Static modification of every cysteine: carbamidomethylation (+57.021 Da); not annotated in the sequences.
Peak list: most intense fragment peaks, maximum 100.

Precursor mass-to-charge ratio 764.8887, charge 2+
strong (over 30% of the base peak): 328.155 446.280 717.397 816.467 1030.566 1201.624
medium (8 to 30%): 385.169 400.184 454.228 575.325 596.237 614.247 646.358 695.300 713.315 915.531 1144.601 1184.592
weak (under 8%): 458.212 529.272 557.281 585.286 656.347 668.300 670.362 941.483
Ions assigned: 1201.624 = y11; 816.467 = y7; 717.397 = y6; 328.155 = b3; 446.280 = y3; 1030.566 = y9; 614.247 = b6; 915.531 = y8; 1144.601 = y10; 646.358 = y5; 1184.592 = y11-NH3; 385.169 = b4; 575.325 = y4; 713.315 = b7; 400.184 = LGND internal; 596.237 = b6-H2O; 695.300 = b7-H2O
Rank 1: (+27.99)-DALGNDVVAAEWLK
Probability correct: 90%
Elemental formula: C68H105N17O23
Mass error: +3.9 ppm
Share of listed intensity explained: 91%
Bond coverage: 9 of 13
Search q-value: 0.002
Neutral mass: 1527.763 Da

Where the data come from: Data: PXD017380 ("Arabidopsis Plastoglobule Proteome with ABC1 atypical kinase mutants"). Sample organism: Arabidopsis thaliana. Sample conditions: strain: Col-0; time: 2.5 weeks growth; medium: soil, 16 hour photoperiod. The protease used was trypsin. MS instrument: Q Exactive.